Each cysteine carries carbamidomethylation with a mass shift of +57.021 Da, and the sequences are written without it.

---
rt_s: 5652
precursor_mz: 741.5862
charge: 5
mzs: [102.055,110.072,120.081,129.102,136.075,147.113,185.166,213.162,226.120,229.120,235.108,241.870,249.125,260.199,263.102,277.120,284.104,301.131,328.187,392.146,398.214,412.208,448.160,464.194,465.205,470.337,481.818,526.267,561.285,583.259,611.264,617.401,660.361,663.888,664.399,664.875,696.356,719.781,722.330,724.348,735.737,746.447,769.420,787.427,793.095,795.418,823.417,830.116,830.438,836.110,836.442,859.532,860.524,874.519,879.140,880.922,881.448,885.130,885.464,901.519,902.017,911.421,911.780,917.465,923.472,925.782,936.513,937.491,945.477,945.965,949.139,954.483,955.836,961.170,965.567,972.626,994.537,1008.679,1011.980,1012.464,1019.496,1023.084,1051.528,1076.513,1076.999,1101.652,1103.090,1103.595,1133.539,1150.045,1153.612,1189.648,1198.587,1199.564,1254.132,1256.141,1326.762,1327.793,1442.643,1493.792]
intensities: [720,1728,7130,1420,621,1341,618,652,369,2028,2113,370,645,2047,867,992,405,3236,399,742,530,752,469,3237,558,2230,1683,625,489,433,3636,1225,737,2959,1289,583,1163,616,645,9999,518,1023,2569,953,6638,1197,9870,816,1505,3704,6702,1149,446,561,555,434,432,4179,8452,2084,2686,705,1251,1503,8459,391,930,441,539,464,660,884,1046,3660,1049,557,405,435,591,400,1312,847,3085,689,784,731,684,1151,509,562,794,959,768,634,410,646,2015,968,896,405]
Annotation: 724.35 b(5), 823.42 b(6), 923.47 y(23)(3+), 885.46 y(22)(3+) isotope, 120.08 immonium F, 836.44 y(21)(3+) isotope, 793.10 y(20)(3+), 885.13 y(22)(3+), 836.11 y(21)(3+), 961.17 y(24)(3+), 611.26 b(4), 464.19 b(3), 301.13 b(2), 1051.53 b(8), 663.89 y(11)(2+), 902.02 y(15)(2+) isotope, 769.42 y(19)(3+), 470.34 y(4), 235.11 DF-CO internal, 901.52 y(15)(2+), 260.20 y(2), 229.12 LD internal, 1326.76 y(11), 110.07 immonium H, 129.10 y(1)-H2O, 147.11 y(1), 617.40 y(5), 795.42 a(6), 696.36 a(5), 1103.60 y(18)(2+) isotope, 859.53 y(7), 965.57 y(16)(2+), 746.45 y(6), 277.12 FE internal, 936.51 b(7), 263.10 DF internal, 1023.08 y(17)(2+), 1153.61 y(19)(2+), 1198.59 b(9), 412.21 b(6)(2+), 392.15 DFE internal, 1101.65 y(9), 102.06 immonium E, 1103.09 y(18)(2+), 949.14 b(23)(3+), 213.16 LV internal, 249.13 FE-CO internal, 526.27 b(8)(2+), 136.08 immonium Y, 185.17 LV-CO internal, 972.63 y(8), 735.74 y(18)(3+), 561.29 HYFL internal, 328.19 VLD internal, 226.12 PQ internal
Likeliest peptide: YHYFLVLDFEATCDKPQIHPQEIIEFPILK
Probability correct: 0.99
Theoretical neutral mass: 3702.8796 Da
Error: +4.0 ppm
Intensity explained: 80%
Cleavages seen: 23 of 29
Source protein: ERI1 exoribonuclease 3 (ERI3, O43414)
Observed mass: 3702.895 Da
Order not fixed by the main ion series: Y1-H2, P16-H19, P20-Q21, P27-I28

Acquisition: This sample is of Homo sapiens origin. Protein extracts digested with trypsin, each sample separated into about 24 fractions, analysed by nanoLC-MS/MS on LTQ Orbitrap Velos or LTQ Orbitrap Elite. Digestion enzyme: trypsin. Fragmentation technique: HCD.